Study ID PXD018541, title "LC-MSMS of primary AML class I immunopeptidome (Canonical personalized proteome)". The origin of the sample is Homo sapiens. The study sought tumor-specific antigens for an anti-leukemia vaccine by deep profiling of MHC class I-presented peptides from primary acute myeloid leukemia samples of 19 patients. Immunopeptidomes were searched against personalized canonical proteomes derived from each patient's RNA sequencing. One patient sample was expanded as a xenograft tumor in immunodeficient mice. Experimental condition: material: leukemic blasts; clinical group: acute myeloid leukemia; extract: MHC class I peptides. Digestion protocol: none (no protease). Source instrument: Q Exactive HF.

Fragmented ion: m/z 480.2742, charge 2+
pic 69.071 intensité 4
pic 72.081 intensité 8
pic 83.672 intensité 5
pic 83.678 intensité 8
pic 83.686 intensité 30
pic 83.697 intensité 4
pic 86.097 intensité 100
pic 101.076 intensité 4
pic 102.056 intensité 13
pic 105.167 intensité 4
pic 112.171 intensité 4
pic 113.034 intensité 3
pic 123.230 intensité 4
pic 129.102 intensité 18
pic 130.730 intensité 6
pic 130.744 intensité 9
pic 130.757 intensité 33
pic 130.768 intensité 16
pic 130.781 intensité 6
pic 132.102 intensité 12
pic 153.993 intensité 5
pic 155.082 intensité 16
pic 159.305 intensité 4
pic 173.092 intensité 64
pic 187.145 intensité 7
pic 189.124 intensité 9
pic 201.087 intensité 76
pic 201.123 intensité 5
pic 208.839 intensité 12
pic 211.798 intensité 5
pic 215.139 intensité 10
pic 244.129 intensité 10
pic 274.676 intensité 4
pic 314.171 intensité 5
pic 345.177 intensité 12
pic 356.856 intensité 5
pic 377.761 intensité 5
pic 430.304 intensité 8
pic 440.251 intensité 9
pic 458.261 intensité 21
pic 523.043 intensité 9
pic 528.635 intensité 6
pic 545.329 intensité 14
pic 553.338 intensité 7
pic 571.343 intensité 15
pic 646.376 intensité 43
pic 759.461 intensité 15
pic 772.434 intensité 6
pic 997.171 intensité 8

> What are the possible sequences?
AEITDKLGL
Probability: 99%

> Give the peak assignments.
| m/z | ion |
|---|---|
| 86.097 | immonium L/I |
| 102.056 | immonium E |
| 132.102 | y1 |
| 173.092 | a2 |
| 187.145 | internal-IT-CO |
| 189.124 | y2 |
| 201.087 | b2 |
| 215.139 | internal-IT |
| 244.129 | internal-DK |
| 314.171 | b3 |
| 345.177 | internal-TDK |
| 430.304 | y4 |
| 458.261 | internal-ITDK |
| 545.329 | y5 |
| 646.376 | y6 |
| 759.461 | y7 |

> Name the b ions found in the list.
b2 and b3.

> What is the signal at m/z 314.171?
mz=314.171; ion=b3; description=the first 3 residues (AEI), charge 1+

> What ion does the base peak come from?
The ion at m/z 86.097 is immonium L/I, corresponding to the immonium ion of leucine or isoleucine.